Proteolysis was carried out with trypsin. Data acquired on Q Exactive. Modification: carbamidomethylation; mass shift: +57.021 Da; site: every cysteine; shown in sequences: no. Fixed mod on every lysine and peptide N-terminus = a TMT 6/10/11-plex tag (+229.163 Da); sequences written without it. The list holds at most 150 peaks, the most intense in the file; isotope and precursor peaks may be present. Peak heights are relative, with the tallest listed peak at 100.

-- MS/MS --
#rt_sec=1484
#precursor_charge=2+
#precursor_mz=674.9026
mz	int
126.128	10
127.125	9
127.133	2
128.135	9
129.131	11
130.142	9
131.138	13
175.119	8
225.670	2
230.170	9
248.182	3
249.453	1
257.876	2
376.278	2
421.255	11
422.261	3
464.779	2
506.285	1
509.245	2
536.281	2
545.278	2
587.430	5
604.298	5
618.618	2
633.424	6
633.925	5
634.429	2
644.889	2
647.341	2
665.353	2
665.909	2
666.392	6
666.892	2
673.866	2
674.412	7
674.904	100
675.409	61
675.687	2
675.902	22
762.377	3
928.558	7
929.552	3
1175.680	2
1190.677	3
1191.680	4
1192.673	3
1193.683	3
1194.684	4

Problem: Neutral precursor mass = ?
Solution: In daltons, 1347.791, from (m/z − 1.00728) × 2.

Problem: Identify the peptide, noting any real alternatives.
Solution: KPEDFVR
How sure: 85%
Competing matches: something unlisted, 15%

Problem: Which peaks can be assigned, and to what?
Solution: 175.119 y1, 421.255 y3, 536.281 y4, 762.377 y6, 587.430 b1, 928.558 b4, 464.779 b4++, 665.909 parent-H2O++, 666.392 parent-NH3++, 674.904 parent++, 230.170 cleaved tag, 126.128 reporter ion, 127.125 reporter ion, 127.133 reporter ion, 128.135 reporter ion, 129.131 reporter ion, 130.142 reporter ion, 131.138 reporter ion, 422.261 y3 13C, 666.892 parent-NH3++ 13C, 675.409 parent++ 13C